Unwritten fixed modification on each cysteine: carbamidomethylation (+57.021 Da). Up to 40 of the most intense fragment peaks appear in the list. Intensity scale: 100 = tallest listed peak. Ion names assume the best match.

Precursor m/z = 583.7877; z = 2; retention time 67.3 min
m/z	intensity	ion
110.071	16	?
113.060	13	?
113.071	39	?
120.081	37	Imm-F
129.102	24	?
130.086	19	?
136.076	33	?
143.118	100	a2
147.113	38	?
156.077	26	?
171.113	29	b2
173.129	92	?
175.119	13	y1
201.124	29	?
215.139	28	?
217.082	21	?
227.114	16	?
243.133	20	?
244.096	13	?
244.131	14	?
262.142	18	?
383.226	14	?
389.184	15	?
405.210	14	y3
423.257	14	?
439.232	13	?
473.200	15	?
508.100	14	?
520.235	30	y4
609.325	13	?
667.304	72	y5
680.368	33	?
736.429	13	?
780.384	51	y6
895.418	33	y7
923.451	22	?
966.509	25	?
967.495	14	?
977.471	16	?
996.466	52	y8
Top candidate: GITDIFDETR, 99%
PTMs: none; Formula: C50H79N13O19; Calculated monoisotopic mass: 1165.5615 Da; Precursor error: -0.6 ppm; Share of listed intensity explained: 39%; Backbone bonds with an ion: 7 of 9; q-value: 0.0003; Organism: Homo sapiens; Neutral mass: 1165.561 Da; Specificity: one end was not made by the enzyme; Order not fixed by the main ion series: G1-I2, E8-T9

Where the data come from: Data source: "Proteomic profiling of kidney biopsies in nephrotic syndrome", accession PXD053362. Origin (species): Homo sapiens. The sample: material: laser-microdissected kidney biopsy tissue (FFPE); clinical group: idiopathic nephrotic syndrome. The sample was digested using trypsin. Fragmentation by HCD; spectra measured on Orbitrap Exploris 480.